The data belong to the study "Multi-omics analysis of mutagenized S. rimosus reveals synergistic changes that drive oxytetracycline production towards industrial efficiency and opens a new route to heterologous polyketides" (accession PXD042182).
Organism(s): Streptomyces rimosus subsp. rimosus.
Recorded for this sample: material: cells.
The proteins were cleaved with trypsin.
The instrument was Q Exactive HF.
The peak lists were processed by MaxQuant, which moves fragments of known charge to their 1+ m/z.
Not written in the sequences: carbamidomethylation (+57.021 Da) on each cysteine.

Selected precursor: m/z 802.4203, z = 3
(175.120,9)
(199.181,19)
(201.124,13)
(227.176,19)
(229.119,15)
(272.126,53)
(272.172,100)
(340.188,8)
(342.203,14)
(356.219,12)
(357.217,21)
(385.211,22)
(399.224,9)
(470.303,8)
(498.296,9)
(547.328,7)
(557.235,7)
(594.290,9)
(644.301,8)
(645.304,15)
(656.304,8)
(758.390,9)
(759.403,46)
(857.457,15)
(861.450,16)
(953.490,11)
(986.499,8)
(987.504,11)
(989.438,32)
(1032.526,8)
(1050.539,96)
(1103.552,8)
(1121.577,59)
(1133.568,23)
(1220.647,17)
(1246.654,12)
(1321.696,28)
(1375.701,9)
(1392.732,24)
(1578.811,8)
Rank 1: GVDLLLDTWATVAPGHPDWTLK
Assignment confidence: 99%
Mods: none; Molecular formula: C112H169N27O32; Cleavages seen: 12 of 21; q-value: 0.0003; Protein: D-inositol 3-phosphate glycosyltransferase (tagE1, A0ABY3Z5T1); Position in protein: 221-242; Organism: Streptomyces rimosus; Order not fixed by the main ion series: G1-D3, L6-T8, G15-H16, P17-D18, W19-K22
Fragment assignments: internal LL-CO at 199.181, internal TV at 201.124, internal LL at 227.176, internal DL at 229.119, b3 at 272.126, internal DLL at 342.203, a4 at 357.217, b4 at 385.211, a5 at 470.303, b5 at 498.296, y4 at 547.328, y6 at 759.403, y8 at 953.490, y9-H2O at 1032.526, y9 at 1050.539, y10 at 1121.577, y11 at 1220.647, y12 at 1321.696, y13-NH3 at 1375.701, y13 at 1392.732, y14 at 1578.811